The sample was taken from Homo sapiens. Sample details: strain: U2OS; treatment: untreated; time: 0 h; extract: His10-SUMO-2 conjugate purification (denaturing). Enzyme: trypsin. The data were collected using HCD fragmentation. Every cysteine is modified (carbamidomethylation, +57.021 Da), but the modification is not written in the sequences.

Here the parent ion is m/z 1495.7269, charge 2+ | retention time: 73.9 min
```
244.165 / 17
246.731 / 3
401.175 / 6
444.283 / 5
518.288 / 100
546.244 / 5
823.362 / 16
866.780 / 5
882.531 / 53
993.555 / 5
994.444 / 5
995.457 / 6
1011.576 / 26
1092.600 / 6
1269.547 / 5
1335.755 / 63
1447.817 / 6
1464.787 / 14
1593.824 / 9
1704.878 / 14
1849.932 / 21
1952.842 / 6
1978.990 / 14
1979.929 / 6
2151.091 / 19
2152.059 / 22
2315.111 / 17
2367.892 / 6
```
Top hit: NTQGYLYTAEGAQEEPQVEPLDLSLPK
How sure: 90%
Molecular formula: C132H204N32O47; Theoretical neutral mass: 2989.4557 Da; Error: -5.5 ppm; Share of listed intensity explained: 62%; Backbone bonds with an ion: 11 of 26; From protein: Zinc finger E-box-binding homeobox 1 (ZEB1, P37275); Species: Homo sapiens; Order taken from the database: N1-G4, Y5-Y7, T8-A9, G11-Q13, P16-V18, P20-L23, S24-L25, P26-K27
Annotated peaks:
244.165	y2
401.175	b4
444.283	y4
823.362	b7-NH3
882.531	y8
993.555	y9-H2O
994.444	b9-H2O
995.457	b9-NH3
1011.576	y9
1335.755	y12
1464.787	y13
1593.824	y14
1704.878	y15-NH3
1849.932	y17
1978.990	y18
1979.929	b18
2151.091	y20